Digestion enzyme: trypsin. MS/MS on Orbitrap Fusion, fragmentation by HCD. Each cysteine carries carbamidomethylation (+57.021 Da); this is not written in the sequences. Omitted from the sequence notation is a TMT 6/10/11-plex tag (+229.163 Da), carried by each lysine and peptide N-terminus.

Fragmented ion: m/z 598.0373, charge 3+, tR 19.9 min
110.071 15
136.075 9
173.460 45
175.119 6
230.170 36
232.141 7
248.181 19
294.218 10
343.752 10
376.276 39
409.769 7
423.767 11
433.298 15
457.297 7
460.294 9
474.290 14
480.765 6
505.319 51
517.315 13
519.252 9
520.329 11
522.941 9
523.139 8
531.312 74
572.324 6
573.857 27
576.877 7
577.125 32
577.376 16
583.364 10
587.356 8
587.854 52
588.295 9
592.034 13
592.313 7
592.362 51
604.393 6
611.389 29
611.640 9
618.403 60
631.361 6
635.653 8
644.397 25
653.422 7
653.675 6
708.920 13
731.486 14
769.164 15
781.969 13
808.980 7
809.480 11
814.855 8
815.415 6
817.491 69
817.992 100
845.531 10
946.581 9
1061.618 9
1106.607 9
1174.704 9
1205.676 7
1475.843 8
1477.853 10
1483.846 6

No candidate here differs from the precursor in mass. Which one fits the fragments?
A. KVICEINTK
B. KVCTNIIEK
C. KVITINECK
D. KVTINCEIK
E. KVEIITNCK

B: KVCTNIIEK. Matched b and y ions by option: 6 for A, 18 for B, 6 for C, 9 for D and 6 for E.

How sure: confident, 99%
Fragment assignments: 531.312 b5^2+; 618.403 y3; 587.854 b6^2+; 505.319 y2; 592.362 p-NH3^3+; 376.276 y1; 230.170 tag ion; 644.397 b7^2+; 474.290 b4^2+; 731.486 y4; 708.920 b8^2+; 592.034 p-H2O^3+; 423.767 b3^2+; 845.531 y5; 343.752 b2^2+; 294.218 b1^2+; 946.581 y6; 1174.704 b6; 1106.607 y7; 1061.618 b5; 1205.676 y8